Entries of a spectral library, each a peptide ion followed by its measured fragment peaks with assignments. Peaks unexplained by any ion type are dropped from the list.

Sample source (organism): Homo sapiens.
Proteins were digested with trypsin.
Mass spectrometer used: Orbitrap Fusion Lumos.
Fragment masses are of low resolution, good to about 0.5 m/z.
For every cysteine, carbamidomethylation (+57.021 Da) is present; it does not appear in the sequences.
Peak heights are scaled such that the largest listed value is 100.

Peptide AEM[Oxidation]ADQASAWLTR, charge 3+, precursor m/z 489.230
201.08 24 b2
258.13 10 y2-H2O
276.16 34 y2
288.21 12 y4++
348.09 23 b3
367.16 12 y6++ or b7++
389.26 80 y3
390.22 14 y3 M+1
419.11 18 b4
575.27 100 y4
576.31 27 y4 M+1
645.21 11 b6-NH3
646.26 64 y5 or b12++
662.13 25 b6
733.37 87 y6
734.43 22 y6 M+1
804.31 17 y7
Chance of being right: 0.99